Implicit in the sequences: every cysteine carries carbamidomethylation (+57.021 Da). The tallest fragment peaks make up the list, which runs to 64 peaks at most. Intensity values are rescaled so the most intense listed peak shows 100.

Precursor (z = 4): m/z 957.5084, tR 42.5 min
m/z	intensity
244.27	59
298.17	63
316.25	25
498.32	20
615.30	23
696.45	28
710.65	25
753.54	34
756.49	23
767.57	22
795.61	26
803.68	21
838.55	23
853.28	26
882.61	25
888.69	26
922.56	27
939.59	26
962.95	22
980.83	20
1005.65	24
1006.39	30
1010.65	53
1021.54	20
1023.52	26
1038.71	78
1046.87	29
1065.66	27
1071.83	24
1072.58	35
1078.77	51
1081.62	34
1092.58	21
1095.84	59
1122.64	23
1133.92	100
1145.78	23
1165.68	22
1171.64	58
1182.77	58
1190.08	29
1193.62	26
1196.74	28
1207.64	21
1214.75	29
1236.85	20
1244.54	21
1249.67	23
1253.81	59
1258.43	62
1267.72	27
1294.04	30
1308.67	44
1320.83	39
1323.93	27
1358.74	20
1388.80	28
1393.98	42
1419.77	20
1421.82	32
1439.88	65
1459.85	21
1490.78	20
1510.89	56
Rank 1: VSEIDAVVEVAEAHDATPEAVAIAWATAKEPVVTIPK
Estimated probability: 99%
Modifications: none
Formula: C172H276N42O56
Theoretical neutral mass: 3826.0040 Da
Precursor mass error: +0.1 ppm
Matched intensity: 53%
Precursor neutral mass: 3826.004 Da
Annotated peaks: [(244.27, "y2"), (298.17, "b3-H2O"), (316.25, "b3"), (615.30, "b6"), (696.45, "b7-H2O"), (753.54, "y7"), (882.61, "y8"), (962.95, "y28^3+"), (1005.65, "y29^3+"), (1010.65, "y9"), (1023.52, "b10-H2O"), (1038.71, "y30^3+"), (1071.83, "y31^3+"), (1081.62, "y10"), (1133.92, "y33^3+"), (1171.64, "y34^3+"), (1182.77, "y11"), (1214.75, "y35^3+"), (1236.85, "y12-NH3"), (1253.81, "y12"), (1258.43, "y24^2+"), (1294.04, "y25^2+"), (1393.98, "y27^2+"), (1421.82, "a14 or y13-H2O"), (1439.88, "y13"), (1510.89, "y14")]

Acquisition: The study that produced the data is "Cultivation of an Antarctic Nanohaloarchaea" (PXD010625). Recorded for this sample: run type: fraction series; organism: Candidatus Nanohaloarchaeum antarcticus with Halorubrum lacusprofundi (enrichment co-culture); material: cells (whole cell protein extract); extract: SDS-PAGE gel slice, in-gel trypsin digest; fraction: gel slice below 52 kDa. Proteolysis was carried out with trypsin. The instrument in this experiment was Orbitrap Fusion Lumos. Expect fragment mass errors of up to 0.5 m/z.